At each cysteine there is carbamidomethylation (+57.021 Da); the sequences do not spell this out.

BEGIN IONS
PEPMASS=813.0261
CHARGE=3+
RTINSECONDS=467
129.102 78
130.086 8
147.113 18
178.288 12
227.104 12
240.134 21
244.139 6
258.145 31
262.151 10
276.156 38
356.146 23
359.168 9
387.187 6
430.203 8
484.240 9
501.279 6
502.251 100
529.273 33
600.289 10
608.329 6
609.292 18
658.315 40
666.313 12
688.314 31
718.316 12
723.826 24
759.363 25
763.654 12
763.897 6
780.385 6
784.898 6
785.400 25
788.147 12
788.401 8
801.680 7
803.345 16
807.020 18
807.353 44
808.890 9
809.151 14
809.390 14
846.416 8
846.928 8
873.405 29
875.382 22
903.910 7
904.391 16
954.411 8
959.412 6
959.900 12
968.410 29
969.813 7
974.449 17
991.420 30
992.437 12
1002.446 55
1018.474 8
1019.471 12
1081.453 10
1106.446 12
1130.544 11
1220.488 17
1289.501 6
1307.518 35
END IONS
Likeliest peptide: SRDAVETNEKSNDSTDGEPEEK (99%)
Error: +1.6 ppm | Share of listed intensity explained: 80% | Bond coverage: 18 of 21 | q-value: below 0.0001 | From protein: B-TFIID TATA-box binding protein associated factor 1 (Btaf1, E9QAE3) | Taxon: Mus musculus | Neutral mass: 2436.056 Da
Peak identities:
129.102	y1-H2O
130.086	y1-NH3
147.113	y1
227.104	internal EP
244.139	b2
258.145	y2-H2O
276.156	y2
356.146	internal EPE
359.168	b3
387.187	y3-H2O
430.203	b4
484.240	y4-H2O
501.279	a5
502.251	y4
529.273	b5
600.289	b11-H2O^2
609.292	b11^2
658.315	b6
666.313	b12^2
688.314	y6
718.316	y13^2
723.826	b13^2
759.363	b7
803.345	y7
807.020	p-H2O^3
807.353	p-NH3^3
873.405	b8
875.382	b16^2
904.391	y8
959.412	b18-H2O^2
959.900	b18-NH3^2
968.410	b18^2
974.449	a9
991.420	y9
1002.446	b9
1081.453	b20^2
1106.446	y10
1130.544	b10
1220.488	y11
1289.501	y12-H2O
1307.518	y12

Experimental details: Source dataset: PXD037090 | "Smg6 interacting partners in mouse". The biological source of the sample is Mus musculus. Recorded for this sample: material: chromatoid body from testis; genotype: Smg6 germ-cell conditional knockout (Ngn3-Cre); extract: DDX4 immunoprecipitation (chromatoid body isolation). The protein sample was treated with trypsin for digestion. Acquisition details: instrument LTQ Orbitrap Elite, fragmentation HCD.